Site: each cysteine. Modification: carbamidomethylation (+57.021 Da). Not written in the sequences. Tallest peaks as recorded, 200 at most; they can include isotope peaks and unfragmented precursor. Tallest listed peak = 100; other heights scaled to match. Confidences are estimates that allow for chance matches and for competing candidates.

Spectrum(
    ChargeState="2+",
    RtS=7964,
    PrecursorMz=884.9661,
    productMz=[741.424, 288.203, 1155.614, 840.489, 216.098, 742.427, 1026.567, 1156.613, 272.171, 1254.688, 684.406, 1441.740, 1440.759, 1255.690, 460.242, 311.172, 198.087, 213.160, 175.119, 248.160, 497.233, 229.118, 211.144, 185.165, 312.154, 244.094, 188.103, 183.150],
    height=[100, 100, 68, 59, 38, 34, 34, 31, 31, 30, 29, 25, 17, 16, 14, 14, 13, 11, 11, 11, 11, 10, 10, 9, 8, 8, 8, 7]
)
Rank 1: NTIDAVEWVGPALDLR
Conf.: very high
Mods: none
Chemical formula: C79H125N21O25
Bonds covered: 10 of 15
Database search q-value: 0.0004
Identified fragments:
175.12,y1 +R
288.20,y2 +L
684.41,y6
741.42,y7 +G
840.49,y8 +V
1026.57,y9 +W
1155.61,y10 +E
1254.69,y11 +V
1440.76,y13 +DA
216.10,b2 +NT
198.09,b2-18
311.17,b3-18
312.15,b3-17
497.23,b5-18
188.10,a2
229.12,internal ID
742.43,y7+i
1156.61,y10+i
1255.69,y11+i

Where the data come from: Peptides were produced with trypsin as the protease. Spectra were acquired on Q Exactive.